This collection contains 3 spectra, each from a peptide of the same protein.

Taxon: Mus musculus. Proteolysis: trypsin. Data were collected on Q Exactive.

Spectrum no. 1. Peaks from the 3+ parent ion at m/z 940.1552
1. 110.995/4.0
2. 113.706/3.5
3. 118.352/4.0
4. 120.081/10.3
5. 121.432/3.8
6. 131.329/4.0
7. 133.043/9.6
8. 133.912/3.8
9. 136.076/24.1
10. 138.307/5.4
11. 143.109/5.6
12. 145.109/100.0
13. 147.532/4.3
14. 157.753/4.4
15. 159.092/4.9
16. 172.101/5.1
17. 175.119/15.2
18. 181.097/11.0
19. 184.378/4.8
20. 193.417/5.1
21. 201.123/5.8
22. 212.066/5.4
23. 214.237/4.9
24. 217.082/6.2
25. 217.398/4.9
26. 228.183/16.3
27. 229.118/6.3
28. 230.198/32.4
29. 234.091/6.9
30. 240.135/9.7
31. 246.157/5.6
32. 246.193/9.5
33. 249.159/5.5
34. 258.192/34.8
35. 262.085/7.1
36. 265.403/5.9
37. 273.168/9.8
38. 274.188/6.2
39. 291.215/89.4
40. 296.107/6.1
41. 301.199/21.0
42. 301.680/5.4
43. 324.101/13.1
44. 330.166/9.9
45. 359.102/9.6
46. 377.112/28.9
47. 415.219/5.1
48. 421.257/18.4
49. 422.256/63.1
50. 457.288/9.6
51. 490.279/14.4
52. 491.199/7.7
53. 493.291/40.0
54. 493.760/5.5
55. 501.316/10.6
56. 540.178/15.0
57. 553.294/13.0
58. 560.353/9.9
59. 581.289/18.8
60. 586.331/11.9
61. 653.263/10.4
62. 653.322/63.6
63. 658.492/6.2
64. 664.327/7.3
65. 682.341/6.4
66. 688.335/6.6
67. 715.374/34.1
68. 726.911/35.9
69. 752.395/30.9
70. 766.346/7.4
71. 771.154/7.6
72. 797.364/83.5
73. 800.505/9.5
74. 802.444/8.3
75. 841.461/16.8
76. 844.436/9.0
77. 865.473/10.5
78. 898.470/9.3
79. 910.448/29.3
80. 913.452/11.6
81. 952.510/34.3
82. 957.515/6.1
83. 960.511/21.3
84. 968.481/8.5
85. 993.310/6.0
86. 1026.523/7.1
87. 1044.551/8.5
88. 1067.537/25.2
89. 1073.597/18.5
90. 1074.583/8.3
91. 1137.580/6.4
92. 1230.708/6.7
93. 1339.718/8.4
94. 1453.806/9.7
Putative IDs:
1. (itraq4)-IYC(cam)TDLLNNDLK(itraq4)DSIVC(cam)AMK(itraq4) | 99%
Fragment ions:
291.22 → y1
422.26 → y2
493.29 → y3
653.32 → y4
752.40 → y5
865.47 → y6
952.51 → y7
1067.54 → y8
1339.72 → y9
726.91 → y10(2+)
841.46 → y12(2+)
898.47 → y13(2+)
258.19 → b1
421.26 → b2
581.29 → b3
682.34 → b4
797.36 → b5
910.45 → b6
1137.58 → b8
274.19 → y1-NH3
664.33 → b4-H2O
968.48 → b14-H2O(2+)
1074.58 → b16-H2O(2+)
230.20 → a1
553.29 → a3
201.12 → internal SI
217.08 → internal TD
229.12 → internal DL
234.09 → internal C(cam)T-CO
262.09 → internal C(cam)T
296.11 → internal YC(cam)-CO
324.10 → internal YC(cam)
330.17 → internal TDL
359.10 → internal C(cam)TD-H2O
377.11 → internal C(cam)TD
415.22 → internal DSIV
501.32 → internal DLK(itraq4)
540.18 → internal YC(cam)TD
133.04 → Imm-C(cam)
136.08 → Imm-Y
145.11 → tag ion

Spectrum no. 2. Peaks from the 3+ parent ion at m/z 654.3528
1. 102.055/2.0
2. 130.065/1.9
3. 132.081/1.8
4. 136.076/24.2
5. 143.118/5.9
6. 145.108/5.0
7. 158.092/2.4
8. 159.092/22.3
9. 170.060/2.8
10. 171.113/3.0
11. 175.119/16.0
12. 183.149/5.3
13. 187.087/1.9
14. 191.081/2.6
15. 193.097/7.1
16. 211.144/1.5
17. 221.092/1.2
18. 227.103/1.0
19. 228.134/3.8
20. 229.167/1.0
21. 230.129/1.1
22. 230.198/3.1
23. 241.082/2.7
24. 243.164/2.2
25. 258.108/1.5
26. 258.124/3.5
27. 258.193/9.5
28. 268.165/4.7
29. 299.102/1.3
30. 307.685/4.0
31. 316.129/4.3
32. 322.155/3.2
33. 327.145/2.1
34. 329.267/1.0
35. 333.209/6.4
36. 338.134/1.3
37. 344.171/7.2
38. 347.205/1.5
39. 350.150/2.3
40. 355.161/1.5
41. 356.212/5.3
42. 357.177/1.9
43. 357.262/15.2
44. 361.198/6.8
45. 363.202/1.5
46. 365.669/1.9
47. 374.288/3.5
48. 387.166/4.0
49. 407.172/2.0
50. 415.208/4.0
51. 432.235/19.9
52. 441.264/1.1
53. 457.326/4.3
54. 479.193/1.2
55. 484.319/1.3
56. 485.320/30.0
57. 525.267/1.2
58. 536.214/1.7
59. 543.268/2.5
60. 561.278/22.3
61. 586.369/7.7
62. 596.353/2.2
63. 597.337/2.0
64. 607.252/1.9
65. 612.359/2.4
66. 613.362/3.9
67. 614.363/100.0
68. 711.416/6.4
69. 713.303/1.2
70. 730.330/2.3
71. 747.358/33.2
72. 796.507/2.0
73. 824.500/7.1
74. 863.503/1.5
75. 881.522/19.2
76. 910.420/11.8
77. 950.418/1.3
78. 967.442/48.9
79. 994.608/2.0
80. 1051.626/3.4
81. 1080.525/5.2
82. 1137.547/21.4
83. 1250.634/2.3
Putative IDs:
1. (itraq4)-IVQEPLGLGYWEAWR | 99%
Fragment ions:
175.12 → y1
361.20 → y2
432.24 → y3
561.28 → y4
747.36 → y5
910.42 → y6
967.44 → y7
1080.53 → y8
1137.55 → y9
1250.63 → y10
258.19 → b1
357.26 → b2
485.32 → b3
614.36 → b4
711.42 → b5
824.50 → b6
881.52 → b7
994.61 → b8
1051.63 → b9
158.09 → y1-NH3
344.17 → y2-NH3
415.21 → y3-NH3
543.27 → y4-H2O
730.33 → y5-NH3
365.67 → y5-NH3(2+)
950.42 → y7-NH3
596.35 → b4-H2O
597.34 → b4-NH3
863.50 → b7-H2O
230.20 → a1
329.27 → a2
457.33 → a3
586.37 → a4
796.51 → a6
143.12 → internal LG-CO
171.11 → internal LG
183.15 → internal PL-CO
193.10 → internal GY-CO
211.14 → internal PL
221.09 → internal GY
227.10 → internal EP
228.13 → internal VQ
230.13 → internal AW-CO
258.11 → internal QE
258.12 → internal AW
268.17 → internal PLG
316.13 → internal WE
322.16 → internal YW-CO
350.15 → internal YW
355.16 → internal QEP
357.18 → internal VQE
387.17 → internal WEA
407.17 → internal GYW
479.19 → internal YWE
536.21 → internal GYWE
102.06 → Imm-E
136.08 → Imm-Y
159.09 → Imm-W
145.11 → tag ion

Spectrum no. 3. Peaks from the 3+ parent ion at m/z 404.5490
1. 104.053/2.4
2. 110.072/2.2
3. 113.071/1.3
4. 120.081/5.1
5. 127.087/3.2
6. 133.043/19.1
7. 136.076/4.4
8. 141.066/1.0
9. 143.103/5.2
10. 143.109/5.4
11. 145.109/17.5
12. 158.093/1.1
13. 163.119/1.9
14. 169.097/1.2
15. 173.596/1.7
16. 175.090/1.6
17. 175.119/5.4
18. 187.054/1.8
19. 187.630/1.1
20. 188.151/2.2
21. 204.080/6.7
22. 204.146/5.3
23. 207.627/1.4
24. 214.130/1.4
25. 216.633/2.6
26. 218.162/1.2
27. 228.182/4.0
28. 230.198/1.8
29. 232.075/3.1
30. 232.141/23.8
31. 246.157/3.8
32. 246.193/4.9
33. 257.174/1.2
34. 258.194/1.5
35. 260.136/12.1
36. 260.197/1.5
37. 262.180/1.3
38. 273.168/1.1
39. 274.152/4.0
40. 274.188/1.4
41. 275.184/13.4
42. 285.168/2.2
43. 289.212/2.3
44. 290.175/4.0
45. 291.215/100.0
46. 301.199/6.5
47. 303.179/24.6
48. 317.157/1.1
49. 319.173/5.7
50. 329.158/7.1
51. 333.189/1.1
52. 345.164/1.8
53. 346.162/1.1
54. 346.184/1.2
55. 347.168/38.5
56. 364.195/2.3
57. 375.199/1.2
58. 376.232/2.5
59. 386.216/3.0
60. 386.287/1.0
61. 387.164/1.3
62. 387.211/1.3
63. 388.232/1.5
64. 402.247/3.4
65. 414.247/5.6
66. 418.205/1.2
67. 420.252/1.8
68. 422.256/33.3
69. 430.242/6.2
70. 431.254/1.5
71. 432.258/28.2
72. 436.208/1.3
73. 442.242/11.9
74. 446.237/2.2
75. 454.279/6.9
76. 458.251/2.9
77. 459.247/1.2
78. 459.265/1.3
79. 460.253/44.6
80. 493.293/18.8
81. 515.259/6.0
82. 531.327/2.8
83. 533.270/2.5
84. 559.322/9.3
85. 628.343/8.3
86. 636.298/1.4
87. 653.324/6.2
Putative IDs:
1. (itraq4)-DSIVC(cam)AMK(itraq4) | 99%
Fragment ions:
291.22 → y1
422.26 → y2
493.29 → y3
653.32 → y4
260.14 → b1
347.17 → b2
460.25 → b3
559.32 → b4
274.19 → y1-NH3
636.30 → y4-NH3
329.16 → b2-H2O
442.24 → b3-H2O
232.14 → a1
319.17 → a2
432.26 → a3
531.33 → a4
204.08 → internal C(cam)A-CO
232.08 → internal C(cam)A
104.05 → Imm-M
133.04 → Imm-C(cam)
145.11 → tag ion

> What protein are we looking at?
Sperm acrosome membrane-associated protein 3 (Spaca3, Q9D9X8).

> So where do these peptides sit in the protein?
IYCTDLLNNDLKDSIVCAMK (170-189), DSIVCAMK (182-189), IVQEPLGLGYWEAWR (190-204).

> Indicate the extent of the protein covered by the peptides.
A total of 35 of 221 residues (16%).